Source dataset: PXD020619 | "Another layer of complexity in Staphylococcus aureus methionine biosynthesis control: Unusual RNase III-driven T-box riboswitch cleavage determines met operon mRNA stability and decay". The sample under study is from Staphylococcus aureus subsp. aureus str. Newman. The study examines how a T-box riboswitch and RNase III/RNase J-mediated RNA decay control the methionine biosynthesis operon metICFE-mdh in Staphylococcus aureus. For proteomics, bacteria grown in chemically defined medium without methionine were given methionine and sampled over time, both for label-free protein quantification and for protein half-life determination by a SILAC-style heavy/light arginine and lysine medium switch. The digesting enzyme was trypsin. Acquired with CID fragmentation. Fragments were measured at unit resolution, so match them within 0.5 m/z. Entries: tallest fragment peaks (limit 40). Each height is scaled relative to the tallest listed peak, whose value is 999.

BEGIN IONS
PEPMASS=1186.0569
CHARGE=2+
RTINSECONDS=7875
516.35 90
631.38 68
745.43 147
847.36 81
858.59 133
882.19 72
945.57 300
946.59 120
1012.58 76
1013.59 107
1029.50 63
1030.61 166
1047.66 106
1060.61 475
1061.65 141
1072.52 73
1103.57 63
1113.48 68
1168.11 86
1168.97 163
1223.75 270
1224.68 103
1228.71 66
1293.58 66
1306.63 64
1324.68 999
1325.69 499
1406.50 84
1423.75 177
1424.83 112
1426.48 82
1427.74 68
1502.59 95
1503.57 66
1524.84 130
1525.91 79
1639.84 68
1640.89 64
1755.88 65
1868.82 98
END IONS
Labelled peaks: 1324.68 y11 | 1325.69 y11 M+1 | 1060.61 y9 | 945.57 y8 | 1223.75 y10 | 1423.75 y12 | 1030.61 b9-NH3 | 745.43 y6 | 1061.65 y9 M+1 | 858.59 y7 | 1524.84 y13 | 946.59 y8 M+1 | 1424.83 y12 M+1 | 1047.66 b9 | 1224.68 y10 M+1 | 1868.82 y16 | 516.35 y4 | 847.36 b7 | 1525.91 y13 M+1 | 1072.52 y18++ | 631.38 y5 | 1639.84 y14 | 1293.58 b11-H2O | 1640.89 y14 M+1 | 1306.63 y11-H2O | 1029.50 b9-H2O
Call: LNQFNDDTVTYDSLNDLLDR, very strong
Error: +0.7 ppm
Matched intensity: 80%
Backbone bonds with an ion: 13 of 19
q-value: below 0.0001
From protein: Rqc2 homolog RqcH (rqcH, A0A0H3K7Q0)
Location: 256-275
Observed mass: 2370.099 Da